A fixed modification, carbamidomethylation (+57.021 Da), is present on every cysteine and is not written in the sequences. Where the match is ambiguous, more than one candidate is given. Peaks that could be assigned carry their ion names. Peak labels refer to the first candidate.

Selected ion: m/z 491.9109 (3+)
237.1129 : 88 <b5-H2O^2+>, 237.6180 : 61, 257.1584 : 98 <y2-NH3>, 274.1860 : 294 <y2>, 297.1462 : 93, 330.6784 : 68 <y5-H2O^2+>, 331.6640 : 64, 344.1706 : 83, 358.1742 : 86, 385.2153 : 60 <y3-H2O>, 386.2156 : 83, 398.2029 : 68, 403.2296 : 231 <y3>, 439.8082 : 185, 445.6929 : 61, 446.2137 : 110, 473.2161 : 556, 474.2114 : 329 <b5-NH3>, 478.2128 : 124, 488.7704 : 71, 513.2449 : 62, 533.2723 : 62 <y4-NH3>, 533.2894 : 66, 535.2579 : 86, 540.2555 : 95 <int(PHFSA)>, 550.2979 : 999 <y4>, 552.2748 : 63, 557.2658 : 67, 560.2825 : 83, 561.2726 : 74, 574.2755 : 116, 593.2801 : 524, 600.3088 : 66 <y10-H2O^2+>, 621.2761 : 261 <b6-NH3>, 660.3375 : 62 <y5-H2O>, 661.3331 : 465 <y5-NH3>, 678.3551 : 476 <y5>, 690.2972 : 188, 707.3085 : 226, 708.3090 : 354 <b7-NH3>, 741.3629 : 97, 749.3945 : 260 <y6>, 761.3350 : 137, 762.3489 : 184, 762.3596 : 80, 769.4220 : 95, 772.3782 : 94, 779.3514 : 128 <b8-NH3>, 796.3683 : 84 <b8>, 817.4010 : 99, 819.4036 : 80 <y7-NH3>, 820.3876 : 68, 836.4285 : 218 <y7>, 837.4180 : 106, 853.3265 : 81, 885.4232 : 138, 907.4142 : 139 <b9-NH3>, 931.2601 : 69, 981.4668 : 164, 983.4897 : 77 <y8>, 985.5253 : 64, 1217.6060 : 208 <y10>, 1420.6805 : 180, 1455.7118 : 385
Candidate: QGAPHFSAQFEVR 99%
Calculated monoisotopic mass: 1472.7161 Da
Backbone bonds with an ion: 8 of 12
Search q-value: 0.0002
Residues whose order the peaks leave open: Q1-A3, P4-H5, V12-R13

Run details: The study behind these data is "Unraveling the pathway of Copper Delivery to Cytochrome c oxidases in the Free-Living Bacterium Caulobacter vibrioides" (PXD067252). organism=Caulobacter vibrioides NA1000. Digestion enzyme: trypsin. Note that the instrument was timsTOF Pro.